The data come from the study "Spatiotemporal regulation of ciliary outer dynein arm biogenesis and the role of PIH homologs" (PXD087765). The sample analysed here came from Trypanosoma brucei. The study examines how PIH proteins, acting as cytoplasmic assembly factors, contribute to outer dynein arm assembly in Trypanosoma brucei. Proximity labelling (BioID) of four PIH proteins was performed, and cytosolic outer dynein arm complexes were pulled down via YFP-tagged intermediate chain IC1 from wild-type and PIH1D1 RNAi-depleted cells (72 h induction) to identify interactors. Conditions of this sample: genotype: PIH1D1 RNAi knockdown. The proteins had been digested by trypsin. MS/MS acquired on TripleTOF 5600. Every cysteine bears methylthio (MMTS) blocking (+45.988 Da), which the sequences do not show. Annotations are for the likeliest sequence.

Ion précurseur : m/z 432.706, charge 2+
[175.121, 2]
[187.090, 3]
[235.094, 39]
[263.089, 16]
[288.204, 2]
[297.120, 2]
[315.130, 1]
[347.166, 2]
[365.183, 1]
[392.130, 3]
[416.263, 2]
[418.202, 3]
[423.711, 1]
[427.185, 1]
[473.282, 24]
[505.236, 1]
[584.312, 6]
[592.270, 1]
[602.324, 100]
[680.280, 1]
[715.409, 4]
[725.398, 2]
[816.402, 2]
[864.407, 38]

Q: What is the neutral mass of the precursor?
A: A neutral mass of 863.397 Da follows from (m/z − 1.00728) × 2.

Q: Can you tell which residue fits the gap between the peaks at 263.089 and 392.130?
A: The two peaks differ by 129.041; this matches glutamate (E), residue mass 129.043.

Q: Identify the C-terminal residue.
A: Arginine, symbol R.

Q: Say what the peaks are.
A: 175.12 is y1, 288.20 is y2, 416.26 is y3, 473.28 is y4, 602.32 is y5, 715.41 is y6, 263.09 is b2, 392.13 is b3, 584.31 is y5-H2O, 235.09 is a2, 864.41 is precursor, 297.12 is internal-EGQ-H2O, 315.13 is internal-EGQ

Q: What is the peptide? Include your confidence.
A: CIEGQLR
Estimated probability: 0.99

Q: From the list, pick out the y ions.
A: y1, y2, y3, y4, y5 and y6.

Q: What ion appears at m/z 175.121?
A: What appears at m/z 175.121 is y1, namely the last residue (R), charge 1+.

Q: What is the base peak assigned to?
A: The annotation at m/z 602.324 is y5, which stands for the last 5 residues (EGQLR), charge 1+.